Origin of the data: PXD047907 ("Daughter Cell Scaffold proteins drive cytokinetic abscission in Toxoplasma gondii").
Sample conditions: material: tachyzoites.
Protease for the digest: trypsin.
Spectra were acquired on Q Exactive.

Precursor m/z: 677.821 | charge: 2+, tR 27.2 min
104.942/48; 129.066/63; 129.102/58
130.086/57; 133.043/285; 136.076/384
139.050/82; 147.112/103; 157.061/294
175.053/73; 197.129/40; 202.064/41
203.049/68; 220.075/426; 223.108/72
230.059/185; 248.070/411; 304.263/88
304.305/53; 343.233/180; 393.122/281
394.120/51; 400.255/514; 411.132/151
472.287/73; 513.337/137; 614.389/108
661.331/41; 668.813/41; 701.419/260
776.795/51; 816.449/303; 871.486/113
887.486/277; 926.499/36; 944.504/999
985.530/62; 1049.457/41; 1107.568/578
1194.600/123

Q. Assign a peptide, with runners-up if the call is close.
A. C(+57.02)SYGADSTLGPVK [0.99]

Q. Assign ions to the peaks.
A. {"y10": 944.504, "y11": 1107.568, "y4": 400.255, "a2": 220.075, "b2": 248.070, "imm. Y": 136.076, "y8": 816.449, "a1": 133.043, "b3-H2O": 393.122, "y9": 887.486, "y7": 701.419, "b2-H2O": 230.059, "y3": 343.233, "b3": 411.132, "y5": 513.337, "y12": 1194.600, "y6": 614.389, "y1": 147.112, "internal GA": 129.066, "y1-H2O": 129.102, "y1-NH3": 130.086, "prec-H2O++": 668.813, "internal PV": 197.129, "y10-H2O": 926.499}

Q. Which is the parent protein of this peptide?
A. Major surface antigen p30 (P13664), residues 190 to 202; number of other genes with the same peptide: 3.

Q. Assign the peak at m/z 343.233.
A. Ion y3 is the peak at m/z 343.233: the last 3 residues (PVK), charge 1+.

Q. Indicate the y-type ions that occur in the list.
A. y1, y3, y4, y5, y6, y7, y8, y9, y10, y11 and y12.